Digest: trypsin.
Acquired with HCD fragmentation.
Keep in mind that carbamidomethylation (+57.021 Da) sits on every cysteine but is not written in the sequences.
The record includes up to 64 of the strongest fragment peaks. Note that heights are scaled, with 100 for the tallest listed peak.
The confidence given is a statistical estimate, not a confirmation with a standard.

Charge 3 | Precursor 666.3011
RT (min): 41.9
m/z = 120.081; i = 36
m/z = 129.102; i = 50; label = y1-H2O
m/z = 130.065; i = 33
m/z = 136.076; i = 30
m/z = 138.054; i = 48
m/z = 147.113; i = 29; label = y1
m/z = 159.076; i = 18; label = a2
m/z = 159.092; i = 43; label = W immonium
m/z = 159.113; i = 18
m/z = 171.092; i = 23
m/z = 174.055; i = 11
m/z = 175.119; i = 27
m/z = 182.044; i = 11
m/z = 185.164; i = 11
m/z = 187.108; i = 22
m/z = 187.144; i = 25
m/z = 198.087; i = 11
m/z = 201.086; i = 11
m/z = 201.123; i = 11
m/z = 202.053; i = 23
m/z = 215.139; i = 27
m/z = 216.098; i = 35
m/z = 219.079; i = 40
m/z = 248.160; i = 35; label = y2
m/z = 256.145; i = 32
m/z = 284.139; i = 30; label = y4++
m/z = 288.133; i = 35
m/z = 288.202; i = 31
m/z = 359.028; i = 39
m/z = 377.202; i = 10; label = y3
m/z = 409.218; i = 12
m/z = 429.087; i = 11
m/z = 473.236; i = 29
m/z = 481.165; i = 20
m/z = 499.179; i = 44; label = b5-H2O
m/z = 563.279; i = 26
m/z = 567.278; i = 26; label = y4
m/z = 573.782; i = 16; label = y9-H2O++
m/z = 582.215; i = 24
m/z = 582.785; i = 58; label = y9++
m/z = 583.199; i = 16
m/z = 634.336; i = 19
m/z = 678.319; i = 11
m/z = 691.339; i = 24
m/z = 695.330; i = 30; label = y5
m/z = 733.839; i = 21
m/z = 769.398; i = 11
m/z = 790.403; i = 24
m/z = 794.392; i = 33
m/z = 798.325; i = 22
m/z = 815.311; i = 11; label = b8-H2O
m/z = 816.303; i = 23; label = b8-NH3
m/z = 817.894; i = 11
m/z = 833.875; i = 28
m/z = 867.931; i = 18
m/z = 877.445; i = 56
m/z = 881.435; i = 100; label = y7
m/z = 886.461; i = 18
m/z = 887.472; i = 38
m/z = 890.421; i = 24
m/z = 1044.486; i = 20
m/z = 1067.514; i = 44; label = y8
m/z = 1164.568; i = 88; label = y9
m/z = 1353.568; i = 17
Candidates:
  EGDNTTSQPWSVQW(+3.99)ETK [moderate, 65%]
  EGDNTTSQPW(+3.99)SVQWETK [very weak, 20%]
  something else [very weak, 15%]
The site of the modification is ambiguous.